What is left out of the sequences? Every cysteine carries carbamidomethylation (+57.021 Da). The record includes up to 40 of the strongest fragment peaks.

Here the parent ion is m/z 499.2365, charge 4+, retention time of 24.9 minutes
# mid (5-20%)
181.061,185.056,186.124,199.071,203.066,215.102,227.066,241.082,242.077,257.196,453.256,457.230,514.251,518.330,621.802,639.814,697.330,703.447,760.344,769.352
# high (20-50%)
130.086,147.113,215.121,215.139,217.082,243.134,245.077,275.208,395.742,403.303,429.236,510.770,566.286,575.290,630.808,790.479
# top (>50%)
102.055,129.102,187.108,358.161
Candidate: IEDVGSDEEDDSGKDKKK [very high]
Monoisotopic mass: 1992.9124 Da
Error: +2.3 ppm
Cleavages seen: 15 of 17
Precursor neutral mass: 1992.917 Da
Fragment assignments: 102.055: E immonium, 129.102: y1-H2O, 130.086: y1-NH3, 147.113: y1, 185.056: int SD-H2O, 186.124: int GK, 187.108: int DV-CO, 203.066: int SD, 215.102: int DV, 215.139: a2, 217.082: int ED-CO, 227.066: int ED-H2O, 243.134: b2, 245.077: int ED, 257.196: y2-H2O, 275.208: y2, 358.161: b3, 395.742: y7(2+), 403.303: y3, 429.236: a4, 453.256: y8(2+), 457.230: b4, 510.770: y9(2+), 514.251: b5, 518.330: y4, 566.286: y10-H2O(2+), 575.290: y10(2+), 630.808: y11-H2O(2+), 639.814: y11(2+), 697.330: y12(2+), 703.447: y6, 760.344: y14-H2O(2+), 769.352: y14(2+), 790.479: y7

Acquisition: The sample originates from Homo sapiens. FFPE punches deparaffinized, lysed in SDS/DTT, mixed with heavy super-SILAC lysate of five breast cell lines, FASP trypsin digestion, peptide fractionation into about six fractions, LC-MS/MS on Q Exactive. The sample: material: breast tumour tissue (FFPE) spiked with super-SILAC mix. Enzyme: trypsin. Fragmentation used: HCD.